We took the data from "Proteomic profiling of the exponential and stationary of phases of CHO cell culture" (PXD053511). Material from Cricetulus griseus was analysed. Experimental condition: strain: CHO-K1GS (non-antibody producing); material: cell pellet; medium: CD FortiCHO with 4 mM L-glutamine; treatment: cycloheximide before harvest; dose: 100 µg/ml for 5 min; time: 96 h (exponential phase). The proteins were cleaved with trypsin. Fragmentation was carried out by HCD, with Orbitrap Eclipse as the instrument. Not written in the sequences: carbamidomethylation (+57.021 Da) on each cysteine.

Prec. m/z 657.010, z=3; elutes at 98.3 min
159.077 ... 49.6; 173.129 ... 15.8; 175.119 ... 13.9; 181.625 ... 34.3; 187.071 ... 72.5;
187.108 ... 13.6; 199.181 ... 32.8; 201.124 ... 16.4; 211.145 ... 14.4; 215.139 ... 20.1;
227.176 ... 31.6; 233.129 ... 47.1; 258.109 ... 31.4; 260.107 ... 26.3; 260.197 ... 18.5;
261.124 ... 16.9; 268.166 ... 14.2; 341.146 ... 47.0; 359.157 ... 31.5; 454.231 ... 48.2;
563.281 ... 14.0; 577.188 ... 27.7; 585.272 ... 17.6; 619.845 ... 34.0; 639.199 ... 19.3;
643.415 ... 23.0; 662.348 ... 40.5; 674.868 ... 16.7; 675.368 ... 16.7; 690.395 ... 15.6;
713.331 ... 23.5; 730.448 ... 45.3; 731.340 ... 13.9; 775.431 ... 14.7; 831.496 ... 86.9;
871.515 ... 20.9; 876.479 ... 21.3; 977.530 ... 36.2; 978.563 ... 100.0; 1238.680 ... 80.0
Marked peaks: 978.563 [y9]; 831.496 [y8]; 1238.680 [y11]; 187.071 [b2]; 159.077 [a2]; 454.231 [b5-H2O]; 233.129 [PY-CO internal]; 341.146 [b4-H2O]; 730.448 [y7]; 619.845 [y11++]; 359.157 [b4]; 258.109 [b3]; 260.107 [MQ internal]; 713.331 [b7-H2O]; 643.415 [y6]; 215.139 [TI internal]; 260.197 [y2]; 585.272 [b6-H2O]; 261.124 [PY internal]; 674.868 [y12-H2O++]; 675.368 [y12-H2O++ iso1]; 731.340 [b7]
Match: DAATIMQPYFTSNGLVIK
P(correct): 0.99
Modified residues: none
Monoisotopic mass: 1968.0026 Da
Backbone bonds with an ion: 9 of 17
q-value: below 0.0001
Measured neutral mass: 1968.008 Da
Residues whose order the peaks leave open: D1-A2, I5-Q7, P8-Y9, N13-V16, I17-K18